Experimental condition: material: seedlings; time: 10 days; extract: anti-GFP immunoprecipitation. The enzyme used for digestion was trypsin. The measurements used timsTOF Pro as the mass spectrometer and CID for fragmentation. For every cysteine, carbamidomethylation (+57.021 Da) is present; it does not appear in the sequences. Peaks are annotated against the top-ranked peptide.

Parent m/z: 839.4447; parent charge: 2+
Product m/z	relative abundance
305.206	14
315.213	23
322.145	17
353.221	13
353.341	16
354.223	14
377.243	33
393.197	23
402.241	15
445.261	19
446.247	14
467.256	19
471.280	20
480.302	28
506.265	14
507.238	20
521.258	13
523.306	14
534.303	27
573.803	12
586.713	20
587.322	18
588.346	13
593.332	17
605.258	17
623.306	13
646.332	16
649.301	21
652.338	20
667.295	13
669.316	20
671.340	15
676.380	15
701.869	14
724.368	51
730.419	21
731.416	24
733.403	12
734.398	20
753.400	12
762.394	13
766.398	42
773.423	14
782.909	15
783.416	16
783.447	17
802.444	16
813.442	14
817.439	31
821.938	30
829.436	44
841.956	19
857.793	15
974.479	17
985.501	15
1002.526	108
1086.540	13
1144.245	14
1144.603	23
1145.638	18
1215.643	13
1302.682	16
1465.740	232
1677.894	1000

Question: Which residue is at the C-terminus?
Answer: K (lysine).

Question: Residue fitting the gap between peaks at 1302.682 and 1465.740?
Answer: The interval measures 163.058 and matches tyrosine (Y), residue mass 163.063.

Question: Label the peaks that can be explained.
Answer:
817.439	y7
1002.526	y9 +NA
1144.603	y11 +AA
1215.643	y12 +A
1302.682	y13 +S
1465.740	y14 +Y
782.909	y15++ +V
534.303	b5
676.380	b7 +AA
766.398	b15++
985.501	y9-NH3
724.368	y14-H2O++
587.322	b6-H2O
1677.894	precursor
322.145	YSA internal
783.416	y15++ M+1

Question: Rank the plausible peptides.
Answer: LVYSAAANASHNKGFK, probability 99%

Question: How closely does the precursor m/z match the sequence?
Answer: By calculation the m/z is 839.4390, which means an error of +6.8 ppm.